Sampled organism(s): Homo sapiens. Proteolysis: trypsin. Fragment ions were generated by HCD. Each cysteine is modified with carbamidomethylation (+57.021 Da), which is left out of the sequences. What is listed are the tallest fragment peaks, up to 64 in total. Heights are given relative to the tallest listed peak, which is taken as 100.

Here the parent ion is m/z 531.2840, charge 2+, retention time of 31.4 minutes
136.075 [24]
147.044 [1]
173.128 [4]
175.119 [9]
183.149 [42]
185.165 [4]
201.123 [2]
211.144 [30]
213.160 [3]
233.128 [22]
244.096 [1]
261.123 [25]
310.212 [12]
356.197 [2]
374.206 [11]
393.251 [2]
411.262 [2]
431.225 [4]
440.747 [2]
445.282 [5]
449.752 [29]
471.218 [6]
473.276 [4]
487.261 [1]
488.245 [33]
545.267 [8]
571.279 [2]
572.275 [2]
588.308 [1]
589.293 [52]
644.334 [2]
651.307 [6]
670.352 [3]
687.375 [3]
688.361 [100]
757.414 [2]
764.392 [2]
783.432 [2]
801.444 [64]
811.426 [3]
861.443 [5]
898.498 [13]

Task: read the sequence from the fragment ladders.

Precursor (2+) at m/z 531.2840: neutral mass 1060.553 Da.

The y ions, taken from the C-terminus, build up from water plus a proton (19.018):
y1 175.119: +156.101 = R
y? 488.245: +313.126 = a stretch that the mass alone does not identify
y? 589.293: +101.048 = T
y? 688.361: +99.068 = V
y? 801.444: +113.083 = L/I
y? 898.498: +97.054 = P
Step from the last y ion to MH+: 163.06 = Y

b ions in order from the N-terminus, measured from a proton (1.007):
b2 261.123: +260.116 = a gap, perhaps L/I + M(+15.99), or P + Y
b3 374.206: +113.083 = L/I
b4 473.276: +99.070 = V

From these steps alone: YPLVT{313.126}R. Leu and Ile weigh the same, so both are written L.

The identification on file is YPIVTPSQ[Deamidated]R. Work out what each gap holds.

PSQ[Deamidated] weighs 313.127, for the gap of 313.126.
Peptide mass: 1060.555 Da (calculated).

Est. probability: 99%
Explained peaks:
y1: 175.12
y4: 488.25
y5: 589.29
y6: 688.36
y7: 801.44
y8: 898.50
y8++: 449.75
b2: 261.12
b3: 374.21
b4: 473.28
y4-NH3: 471.22
y5-H2O: 571.28
y6-H2O: 670.35
y7-H2O: 783.43
y8-H2O++: 440.75
b3-H2O: 356.20
a2: 233.13
a4: 445.28
internal VT-CO: 173.13
internal PI-CO: 183.15
internal IV-CO: 185.17
internal VT: 201.12
internal PI: 211.14
internal IV: 213.16
internal PIV: 310.21
internal PIVT: 411.26
Imm-Y: 136.08